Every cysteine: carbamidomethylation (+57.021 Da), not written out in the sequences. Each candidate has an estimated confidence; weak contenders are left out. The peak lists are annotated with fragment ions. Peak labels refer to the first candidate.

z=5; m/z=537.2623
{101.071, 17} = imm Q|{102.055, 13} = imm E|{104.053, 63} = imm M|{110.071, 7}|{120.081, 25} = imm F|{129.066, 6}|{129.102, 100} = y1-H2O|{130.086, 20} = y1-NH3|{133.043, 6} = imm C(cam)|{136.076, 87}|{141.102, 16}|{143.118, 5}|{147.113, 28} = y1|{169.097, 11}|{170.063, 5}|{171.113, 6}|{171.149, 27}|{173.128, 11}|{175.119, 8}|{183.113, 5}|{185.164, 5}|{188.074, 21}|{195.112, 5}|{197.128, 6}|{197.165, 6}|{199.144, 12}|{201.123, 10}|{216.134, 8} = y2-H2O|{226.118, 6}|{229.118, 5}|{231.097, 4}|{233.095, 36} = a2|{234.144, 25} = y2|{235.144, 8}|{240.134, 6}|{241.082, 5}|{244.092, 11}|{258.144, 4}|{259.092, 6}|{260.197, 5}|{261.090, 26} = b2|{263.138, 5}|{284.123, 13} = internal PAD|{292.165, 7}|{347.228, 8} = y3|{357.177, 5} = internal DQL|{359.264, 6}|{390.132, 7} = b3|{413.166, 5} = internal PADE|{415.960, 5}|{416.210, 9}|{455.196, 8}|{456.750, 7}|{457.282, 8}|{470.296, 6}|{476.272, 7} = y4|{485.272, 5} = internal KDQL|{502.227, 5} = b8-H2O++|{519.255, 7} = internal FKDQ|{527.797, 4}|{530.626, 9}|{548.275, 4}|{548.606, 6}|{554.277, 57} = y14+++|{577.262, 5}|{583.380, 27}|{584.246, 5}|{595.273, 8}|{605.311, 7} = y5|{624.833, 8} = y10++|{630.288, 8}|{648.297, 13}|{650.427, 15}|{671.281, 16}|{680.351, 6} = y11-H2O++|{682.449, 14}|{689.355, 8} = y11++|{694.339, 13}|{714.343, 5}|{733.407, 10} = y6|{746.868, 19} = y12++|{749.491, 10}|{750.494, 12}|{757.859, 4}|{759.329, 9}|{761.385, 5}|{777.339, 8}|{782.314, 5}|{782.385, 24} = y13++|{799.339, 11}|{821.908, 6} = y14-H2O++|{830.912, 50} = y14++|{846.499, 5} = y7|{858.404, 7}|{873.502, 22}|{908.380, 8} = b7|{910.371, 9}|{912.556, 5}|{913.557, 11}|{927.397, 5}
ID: MEEFKDQLPADECNKLKEEISK with an M+1 precursor, strong
PTMs: only the fixed ones; Calculated monoisotopic mass: 2680.2724 Da; Explained intensity: 49%; Bond coverage: 15 of 21; Protein: Stress-70 protein, mitochondrial (HSPA9, P38646); Residues: 596-617

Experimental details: The sample analysed here came from Homo sapiens. Cleaved with trypsin. Fragmentation used: HCD.